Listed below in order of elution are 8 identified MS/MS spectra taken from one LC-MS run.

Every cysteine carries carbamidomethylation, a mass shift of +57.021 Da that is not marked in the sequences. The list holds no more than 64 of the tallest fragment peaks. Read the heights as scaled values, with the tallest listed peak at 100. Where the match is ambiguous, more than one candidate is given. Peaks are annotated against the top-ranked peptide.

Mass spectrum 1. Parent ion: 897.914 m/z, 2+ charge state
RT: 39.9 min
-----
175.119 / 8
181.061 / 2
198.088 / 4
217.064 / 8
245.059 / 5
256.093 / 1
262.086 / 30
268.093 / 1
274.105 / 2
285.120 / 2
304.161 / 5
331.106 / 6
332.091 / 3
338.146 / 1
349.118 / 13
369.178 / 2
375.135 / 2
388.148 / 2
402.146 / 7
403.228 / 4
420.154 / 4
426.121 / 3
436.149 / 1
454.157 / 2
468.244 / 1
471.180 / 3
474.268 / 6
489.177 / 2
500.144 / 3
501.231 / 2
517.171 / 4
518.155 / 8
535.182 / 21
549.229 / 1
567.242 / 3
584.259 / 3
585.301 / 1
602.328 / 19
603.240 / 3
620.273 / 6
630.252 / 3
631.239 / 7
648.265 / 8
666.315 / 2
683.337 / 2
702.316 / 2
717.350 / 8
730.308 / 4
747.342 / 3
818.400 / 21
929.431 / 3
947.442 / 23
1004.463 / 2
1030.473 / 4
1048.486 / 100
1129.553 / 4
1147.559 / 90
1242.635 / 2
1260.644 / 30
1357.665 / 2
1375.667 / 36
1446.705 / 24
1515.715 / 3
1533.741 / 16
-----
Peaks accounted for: [(175.119, "y1 +R"), (304.161, "y2 +E"), (403.228, "y3 +V"), (474.268, "y4 +A"), (602.328, "y5 +Q"), (717.350, "y6 +D"), (818.400, "y7 +T"), (947.442, "y8 +E"), (1048.486, "y9 +T"), (1147.559, "y10 +V"), (1260.644, "y11 +I"), (1375.667, "y12 +D"), (1446.705, "y13 +A"), (1533.741, "y14 +S"), (262.086, "b2 +M[Oxidation]N"), (349.118, "b3 +S"), (420.154, "b4 +A"), (535.182, "b5 +D"), (648.265, "b6 +I"), (585.301, "y5-NH3"), (929.431, "y8-H2O"), (1030.473, "y9-H2O"), (1129.553, "y10-H2O"), (1242.635, "y11-H2O"), (1357.665, "y12-H2O"), (1515.715, "y14-H2O"), (198.088, "b2-CH4SO"), (245.059, "b2-NH3"), (285.120, "b3-CH4SO"), (331.106, "b3-H2O"), (332.091, "b3-NH3"), (402.146, "b4-H2O"), (471.180, "b5-CH4SO"), (517.171, "b5-H2O"), (518.155, "b5-NH3"), (630.252, "b6-H2O"), (631.239, "b6-NH3"), (683.337, "b7-CH4SO"), (730.308, "b7-NH3"), (620.273, "a6"), (256.093, "SAD-H2O internal"), (274.105, "SAD internal"), (388.148, "NSAD internal")]
Shortlist:
1. M[Oxidation]NSADIVTETDQAVER, almost certain, 98%

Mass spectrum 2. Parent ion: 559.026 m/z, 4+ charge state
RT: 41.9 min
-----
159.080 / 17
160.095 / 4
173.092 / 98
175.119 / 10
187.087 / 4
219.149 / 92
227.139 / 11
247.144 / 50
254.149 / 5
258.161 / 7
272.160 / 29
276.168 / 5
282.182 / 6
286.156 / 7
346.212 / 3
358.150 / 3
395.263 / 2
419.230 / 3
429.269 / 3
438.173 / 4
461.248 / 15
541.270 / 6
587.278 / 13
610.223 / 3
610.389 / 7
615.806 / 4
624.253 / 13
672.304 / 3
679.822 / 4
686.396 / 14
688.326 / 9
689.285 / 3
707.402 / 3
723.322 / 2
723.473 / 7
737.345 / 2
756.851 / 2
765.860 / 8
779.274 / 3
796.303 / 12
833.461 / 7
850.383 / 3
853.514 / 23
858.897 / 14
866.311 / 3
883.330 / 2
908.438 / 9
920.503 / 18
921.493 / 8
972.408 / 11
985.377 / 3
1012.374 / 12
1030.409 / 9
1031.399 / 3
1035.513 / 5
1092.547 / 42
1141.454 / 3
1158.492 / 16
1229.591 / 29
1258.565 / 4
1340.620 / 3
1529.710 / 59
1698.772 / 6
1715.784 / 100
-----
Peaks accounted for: [(175.119, "y1 +R"), (276.168, "y2 +T"), (461.248, "y4 +GQ"), (686.396, "y6 +KP"), (833.461, "y7 +F"), (920.503, "y8 +S"), (1035.513, "y9 +D"), (1092.547, "y10 +G"), (1229.591, "y11 +H"), (679.822, "y12++ +E"), (1529.710, "y14 +GN"), (1715.784, "y15 +W"), (173.092, "b2 +TA"), (272.160, "b3 +V"), (419.230, "b4 +F"), (258.161, "y2-H2O"), (541.270, "y5-NH3"), (1340.620, "y12-H2O"), (756.851, "y14-NH3++"), (1698.772, "y15-NH3"), (254.149, "b3-H2O"), (219.149, "VF-CO internal"), (247.144, "VF internal"), (286.156, "VW internal"), (346.212, "VFV internal"), (358.150, "WGN internal"), (438.173, "GNEH internal")]
Shortlist:
1. TAVFVWGNEHGDSFKPGQTR, almost certain, 99%

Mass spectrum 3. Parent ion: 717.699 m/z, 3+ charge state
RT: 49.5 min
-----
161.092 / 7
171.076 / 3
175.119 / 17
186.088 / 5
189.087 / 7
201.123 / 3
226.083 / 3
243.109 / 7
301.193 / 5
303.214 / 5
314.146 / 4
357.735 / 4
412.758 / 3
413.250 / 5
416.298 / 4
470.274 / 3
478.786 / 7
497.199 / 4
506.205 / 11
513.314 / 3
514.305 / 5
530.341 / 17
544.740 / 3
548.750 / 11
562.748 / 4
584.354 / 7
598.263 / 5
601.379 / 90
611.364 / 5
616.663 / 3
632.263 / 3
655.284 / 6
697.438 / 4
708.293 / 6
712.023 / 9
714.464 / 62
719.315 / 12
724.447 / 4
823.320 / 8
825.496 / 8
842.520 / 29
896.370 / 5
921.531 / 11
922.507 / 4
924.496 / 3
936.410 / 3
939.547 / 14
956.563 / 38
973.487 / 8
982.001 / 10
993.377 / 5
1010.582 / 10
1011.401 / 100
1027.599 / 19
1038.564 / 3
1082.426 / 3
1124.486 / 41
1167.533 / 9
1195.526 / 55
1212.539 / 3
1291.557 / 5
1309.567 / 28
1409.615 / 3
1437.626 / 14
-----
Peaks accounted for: [(175.119, "y1 +R"), (303.214, "y2 +K"), (416.298, "y3 +L"), (530.341, "y4 +N"), (601.379, "y5 +A"), (301.193, "y5++"), (714.464, "y6 +I"), (357.735, "y6++"), (842.520, "y7 +Q"), (956.563, "y8 +N"), (478.786, "y8++"), (1027.599, "y9 +A"), (514.305, "y9++"), (924.496, "y16++"), (616.663, "y16+++"), (982.001, "y17++ +D"), (189.087, "b2 +ST"), (632.263, "b6"), (896.370, "b8 +YT"), (1011.401, "b9 +D"), (506.205, "b9++"), (1124.486, "b10 +I"), (562.748, "b10++"), (1195.526, "b11 +A"), (598.263, "b11++"), (1309.567, "b12 +N"), (655.284, "b12++"), (1437.626, "b13 +Q"), (719.315, "b13++"), (513.314, "y4-NH3"), (584.354, "y5-NH3"), (697.438, "y6-NH3"), (825.496, "y7-NH3"), (413.250, "y7-NH3++"), (470.274, "y8-NH3++"), (1010.582, "y9-NH3"), (973.487, "y17-NH3++"), (171.076, "b2-H2O"), (497.199, "b9-H2O++"), (1291.557, "b12-H2O"), (161.092, "a2"), (1167.533, "a11"), (712.023, "precursor-NH3+++"), (186.088, "AN internal"), (243.109, "NQ internal"), (314.146, "ANQ internal")]
Shortlist:
1. STDGDRYTDIANQIANLKR, almost certain, 99%

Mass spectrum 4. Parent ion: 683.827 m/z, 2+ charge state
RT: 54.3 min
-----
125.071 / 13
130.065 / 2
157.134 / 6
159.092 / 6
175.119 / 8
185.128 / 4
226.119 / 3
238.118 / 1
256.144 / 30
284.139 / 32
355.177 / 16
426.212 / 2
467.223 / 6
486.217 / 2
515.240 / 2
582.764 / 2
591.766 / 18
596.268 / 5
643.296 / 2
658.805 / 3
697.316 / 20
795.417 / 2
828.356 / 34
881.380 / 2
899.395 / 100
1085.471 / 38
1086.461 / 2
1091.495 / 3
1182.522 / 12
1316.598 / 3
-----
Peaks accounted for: [(175.119, "y1 +R"), (467.223, "y3 +YE"), (596.268, "y4 +E"), (697.316, "y5 +T"), (828.356, "y6 +M"), (899.395, "y7 +A"), (1085.471, "y8 +W"), (1182.522, "y9 +P"), (591.766, "y9++"), (185.128, "b2 +LA"), (881.380, "y7-H2O"), (582.764, "y9-H2O++"), (157.134, "a2"), (256.144, "PW-CO internal"), (284.139, "PW internal"), (355.177, "APW internal"), (426.212, "APWA internal"), (486.217, "PWAM internal"), (159.092, "Imm-W")]
Shortlist:
1. LAPWAMTEYER, almost certain, 99%

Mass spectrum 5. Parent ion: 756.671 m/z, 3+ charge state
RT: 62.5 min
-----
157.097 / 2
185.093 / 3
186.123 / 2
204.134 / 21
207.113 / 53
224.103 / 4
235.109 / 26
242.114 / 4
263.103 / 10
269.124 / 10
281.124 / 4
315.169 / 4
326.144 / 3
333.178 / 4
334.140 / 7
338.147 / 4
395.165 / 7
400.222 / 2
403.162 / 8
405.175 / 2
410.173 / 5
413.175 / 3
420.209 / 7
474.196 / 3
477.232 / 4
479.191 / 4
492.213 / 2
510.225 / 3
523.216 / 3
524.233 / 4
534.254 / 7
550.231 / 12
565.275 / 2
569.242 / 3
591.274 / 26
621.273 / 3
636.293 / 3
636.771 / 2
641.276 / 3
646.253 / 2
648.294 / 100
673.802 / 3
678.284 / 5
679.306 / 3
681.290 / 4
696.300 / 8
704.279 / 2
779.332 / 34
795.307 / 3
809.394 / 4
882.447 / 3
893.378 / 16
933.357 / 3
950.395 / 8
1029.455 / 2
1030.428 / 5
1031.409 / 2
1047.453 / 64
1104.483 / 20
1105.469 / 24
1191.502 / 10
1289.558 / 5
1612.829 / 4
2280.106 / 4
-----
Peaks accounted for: [(204.134, "y2 +GK"), (333.178, "y3 +E"), (420.209, "y4 +S"), (477.232, "y5 +G"), (534.254, "y6 +G"), (591.274, "y7 +G"), (648.294, "y8 +G"), (779.332, "y9 +M"), (893.378, "y10 +N"), (950.395, "y11 +G"), (1047.453, "y12 +P"), (524.233, "y12++"), (1104.483, "y13 +G"), (1191.502, "y14 +S"), (235.109, "b2 +SF"), (696.300, "b7"), (809.394, "b8 +L"), (186.123, "y2-H2O"), (315.169, "y3-H2O"), (933.357, "y11-NH3"), (1029.455, "y12-H2O"), (1030.428, "y12-NH3"), (479.191, "b4-H2O"), (550.231, "b5-H2O"), (621.273, "b6-H2O"), (678.284, "b7-H2O"), (207.113, "a2"), (157.097, "PS-CO internal"), (185.093, "PS internal"), (224.103, "GPS-H2O internal"), (242.114, "GPS internal"), (263.103, "FD internal"), (269.124, "PGN internal"), (326.144, "GPGN internal"), (334.140, "FDA internal"), (405.175, "FDAA internal"), (410.173, "FFD internal")]
Shortlist:
1. SFFDAAGLGGGPSGPGNMGGGGSEGK, almost certain, 99%

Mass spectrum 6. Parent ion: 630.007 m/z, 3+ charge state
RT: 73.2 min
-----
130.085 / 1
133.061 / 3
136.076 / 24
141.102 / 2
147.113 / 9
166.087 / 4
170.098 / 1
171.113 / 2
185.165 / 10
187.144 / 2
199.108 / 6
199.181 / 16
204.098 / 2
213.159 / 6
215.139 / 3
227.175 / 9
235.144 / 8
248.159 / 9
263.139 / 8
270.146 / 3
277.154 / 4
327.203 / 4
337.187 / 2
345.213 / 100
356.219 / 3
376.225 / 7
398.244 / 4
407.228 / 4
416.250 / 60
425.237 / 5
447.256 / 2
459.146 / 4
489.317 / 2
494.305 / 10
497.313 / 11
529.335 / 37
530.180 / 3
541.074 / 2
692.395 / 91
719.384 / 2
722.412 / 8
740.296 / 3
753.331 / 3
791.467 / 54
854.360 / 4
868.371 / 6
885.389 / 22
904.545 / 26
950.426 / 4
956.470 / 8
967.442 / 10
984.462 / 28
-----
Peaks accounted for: [(147.113, "y1 +K"), (248.159, "y2 +T"), (345.213, "y3 +P"), (416.250, "y4 +A"), (529.335, "y5 +I"), (692.395, "y6 +Y"), (791.467, "y7 +V"), (904.545, "y8 +L"), (227.175, "b2 +IL"), (356.219, "b3 +E"), (885.389, "b8"), (984.462, "b9 +V"), (130.085, "y1-NH3"), (327.203, "y3-H2O"), (398.244, "y4-H2O"), (868.371, "b8-NH3"), (967.442, "b9-NH3"), (199.181, "a2"), (956.470, "a9"), (171.113, "PT-CO internal"), (185.165, "VL-CO internal"), (199.108, "PT internal"), (213.159, "VL internal"), (235.144, "VY-CO internal"), (263.139, "VY internal"), (270.146, "APT internal"), (277.154, "YI internal"), (376.225, "LVY internal"), (459.146, "NNDD internal"), (136.076, "Imm-Y")]
Shortlist:
1. ILEANNDDVLVYIAPTK, almost certain, 99%

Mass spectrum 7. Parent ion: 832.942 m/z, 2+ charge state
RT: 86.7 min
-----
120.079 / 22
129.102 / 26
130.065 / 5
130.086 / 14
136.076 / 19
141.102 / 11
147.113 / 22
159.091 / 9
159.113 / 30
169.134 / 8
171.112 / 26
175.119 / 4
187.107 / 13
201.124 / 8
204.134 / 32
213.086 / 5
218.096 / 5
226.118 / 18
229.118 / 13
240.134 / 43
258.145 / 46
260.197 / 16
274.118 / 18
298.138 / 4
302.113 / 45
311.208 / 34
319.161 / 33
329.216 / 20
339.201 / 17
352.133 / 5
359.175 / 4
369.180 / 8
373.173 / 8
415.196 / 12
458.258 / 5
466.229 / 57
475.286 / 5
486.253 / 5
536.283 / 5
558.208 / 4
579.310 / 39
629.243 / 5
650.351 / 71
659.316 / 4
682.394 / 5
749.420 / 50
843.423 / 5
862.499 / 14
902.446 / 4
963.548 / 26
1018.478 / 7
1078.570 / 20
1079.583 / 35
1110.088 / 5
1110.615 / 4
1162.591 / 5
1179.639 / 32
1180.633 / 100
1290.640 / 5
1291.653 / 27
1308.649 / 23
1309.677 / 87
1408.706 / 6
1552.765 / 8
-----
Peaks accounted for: [(147.113, "y1 +K"), (204.134, "y2 +G"), (319.161, "y3 +D"), (466.229, "y4 +F"), (579.310, "y5 +L"), (650.351, "y6 +A"), (749.420, "y7 +V"), (862.499, "y8 +L"), (963.548, "y9 +T"), (1078.570, "y10 +D"), (1179.639, "y11 +T"), (1308.649, "y12 +E"), (171.112, "b2 +LG"), (258.145, "b3 +S"), (486.253, "b5 +VE"), (129.102, "y1-H2O"), (130.086, "y1-NH3"), (187.107, "y2-NH3"), (1162.591, "y11-NH3"), (1290.640, "y12-H2O"), (1291.653, "y12-NH3"), (240.134, "b3-H2O"), (339.201, "b4-H2O"), (458.258, "a5"), (201.124, "VE-CO internal"), (229.118, "VE internal"), (373.173, "GSVE internal"), (120.079, "Imm-F")]
Shortlist:
1. LGSVETDTLVALFDGK, almost certain, 99%

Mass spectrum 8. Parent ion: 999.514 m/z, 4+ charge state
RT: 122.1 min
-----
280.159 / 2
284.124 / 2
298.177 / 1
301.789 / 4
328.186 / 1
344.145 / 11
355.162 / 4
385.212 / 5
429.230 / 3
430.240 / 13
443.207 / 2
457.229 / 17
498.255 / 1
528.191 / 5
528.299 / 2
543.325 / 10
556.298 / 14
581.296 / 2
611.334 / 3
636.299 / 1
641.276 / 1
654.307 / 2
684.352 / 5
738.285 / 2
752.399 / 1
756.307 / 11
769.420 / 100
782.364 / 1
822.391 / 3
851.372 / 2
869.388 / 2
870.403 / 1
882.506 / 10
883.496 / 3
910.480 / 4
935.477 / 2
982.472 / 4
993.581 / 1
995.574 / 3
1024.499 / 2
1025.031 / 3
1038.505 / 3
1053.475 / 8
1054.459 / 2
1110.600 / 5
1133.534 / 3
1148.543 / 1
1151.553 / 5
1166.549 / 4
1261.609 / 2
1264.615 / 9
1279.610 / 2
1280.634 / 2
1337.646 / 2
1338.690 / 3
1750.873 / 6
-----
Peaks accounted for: [(430.240, "y4"), (543.325, "y5 +L"), (769.420, "y7 +PE"), (385.212, "y7++"), (882.506, "y8 +L"), (995.574, "y9 +L"), (1110.600, "y10 +D"), (1750.873, "y16"), (344.145, "b3 +DID"), (457.229, "b4 +L"), (556.298, "b5 +V"), (684.352, "b6 +Q"), (1038.505, "b9 +PQE"), (1337.646, "b12 +PTT"), (752.399, "y7-NH3"), (429.230, "a4"), (528.299, "a5"), (284.124, "PAD internal"), (298.177, "LPS internal"), (328.186, "DLV internal"), (355.162, "PQE internal"), (498.255, "PALSE internal"), (528.191, "PADED internal"), (611.334, "PALSEL internal"), (641.276, "PADEDL internal"), (654.307, "PQEPTT internal")]
Shortlist:
1. DIDLVQPQEPTTPALSELPSLPADEDLDLLPELPASR, highly likely, 90%

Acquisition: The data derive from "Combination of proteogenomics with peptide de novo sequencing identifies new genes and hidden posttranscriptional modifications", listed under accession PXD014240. In terms of species, the sample is from Sordaria macrospora. Sample details: strain: R19027 (wild type); genotype: wild type; genome: PRJNA391581; material: mycelium; time: 7 days; medium: BMM liquid medium; method: trypsin digestion, pH 8. Proteins were subjected to digestion with trypsin.